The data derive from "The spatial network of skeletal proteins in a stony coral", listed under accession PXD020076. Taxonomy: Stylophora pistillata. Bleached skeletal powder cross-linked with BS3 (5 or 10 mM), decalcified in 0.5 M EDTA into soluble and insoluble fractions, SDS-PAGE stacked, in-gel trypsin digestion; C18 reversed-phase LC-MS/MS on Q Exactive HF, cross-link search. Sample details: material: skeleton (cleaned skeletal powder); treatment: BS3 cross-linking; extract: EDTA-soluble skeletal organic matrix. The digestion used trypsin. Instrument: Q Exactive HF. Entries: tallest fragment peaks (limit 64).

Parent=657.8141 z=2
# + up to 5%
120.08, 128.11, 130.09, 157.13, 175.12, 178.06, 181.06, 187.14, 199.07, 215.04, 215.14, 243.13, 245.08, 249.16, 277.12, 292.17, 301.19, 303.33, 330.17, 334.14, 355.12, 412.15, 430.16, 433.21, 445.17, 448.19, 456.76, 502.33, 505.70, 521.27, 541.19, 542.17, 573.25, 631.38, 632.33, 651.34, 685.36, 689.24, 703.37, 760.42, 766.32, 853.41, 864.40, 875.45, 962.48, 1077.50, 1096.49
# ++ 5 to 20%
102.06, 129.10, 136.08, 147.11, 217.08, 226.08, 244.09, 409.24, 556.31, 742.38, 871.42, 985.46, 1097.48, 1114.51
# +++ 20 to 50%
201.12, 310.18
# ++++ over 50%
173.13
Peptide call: SLENEGEFVYK
Certainty: 0.99
Other possibilities: nothing close
Molecular formula: C59H87N13O21
Theoretical neutral mass: 1313.6139 Da
Error: -0.2 ppm
Bonds covered: 9 of 10
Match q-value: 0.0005
Source protein: Hemicentin-2 (Hmcn2, A0A2B4REK5)
Location: 799-809
Observed mass: 1313.614 Da
Residues whose order the peaks leave open: S1-L2
Identified fragments: 102.06: immonium E | 120.08: immonium F | 129.10: y1-H2O | 130.09: y1-NH3 | 136.08: immonium Y | 147.11: y1 | 173.13: a2 | 201.12: b2 | 215.14: internal LE-CO | 226.08: internal EN-H2O | 243.13: internal LE | 244.09: internal EN | 277.12: internal EF | 292.17: y2-H2O | 310.18: y2 | 330.17: b3 | 334.14: internal GEF | 409.24: y3 | 430.16: internal ENEG | 433.21: internal GEFV | 556.31: y4 | 573.25: b5 | 685.36: y5 | 742.38: y6 | 853.41: y7-H2O | 871.42: y7 | 985.46: y8 | 1096.49: y9-H2O | 1097.48: y9-NH3 | 1114.51: y9